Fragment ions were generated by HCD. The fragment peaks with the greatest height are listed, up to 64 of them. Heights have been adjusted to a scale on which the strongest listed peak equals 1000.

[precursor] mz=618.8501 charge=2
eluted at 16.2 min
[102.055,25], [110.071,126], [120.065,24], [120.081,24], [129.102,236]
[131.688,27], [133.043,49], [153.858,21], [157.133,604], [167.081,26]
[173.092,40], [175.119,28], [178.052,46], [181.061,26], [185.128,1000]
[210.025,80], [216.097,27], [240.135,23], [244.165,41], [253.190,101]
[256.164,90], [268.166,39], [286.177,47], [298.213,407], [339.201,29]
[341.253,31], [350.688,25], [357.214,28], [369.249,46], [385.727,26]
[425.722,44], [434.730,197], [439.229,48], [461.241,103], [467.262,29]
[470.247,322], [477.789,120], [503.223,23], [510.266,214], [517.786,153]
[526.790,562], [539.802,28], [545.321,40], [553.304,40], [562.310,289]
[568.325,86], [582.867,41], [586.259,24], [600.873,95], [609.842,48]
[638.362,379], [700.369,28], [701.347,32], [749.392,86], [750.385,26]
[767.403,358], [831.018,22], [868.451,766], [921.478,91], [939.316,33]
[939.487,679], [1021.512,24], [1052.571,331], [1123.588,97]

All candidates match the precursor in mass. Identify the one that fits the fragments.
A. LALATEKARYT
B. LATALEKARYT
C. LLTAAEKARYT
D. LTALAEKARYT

Result: A, LALATEKARYT. Matched b and y ions stand at 16 for A, 13 for B, 8 for C and 9 for D.

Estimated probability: 99%
Assigned peaks:
y1-H2O+ 102.06
y1+ 120.07
a2+ 157.13
internal AT 173.09
b2+ 185.13
internal ALA 256.16
internal LAT-H2O 268.17
internal LAT 286.18
b3+ 298.21
a4+ 341.25
internal ALAT 357.21
b4+ 369.25
y7-H2O++ 425.72
y7++ 434.73
y3+ 439.23
y8-H2O++ 461.24
y8++ 470.25
b9++ 477.79
y4+ 510.27
y9-H2O++ 517.79
y9++ 526.79
y10-H2O++ 553.30
y10++ 562.31
parent-H2O++ 609.84
y5+ 638.36
y6-H2O+ 749.39
y6+ 767.40
y7+ 868.45
y8-H2O+ 921.48
y8+ 939.49
y9+ 1052.57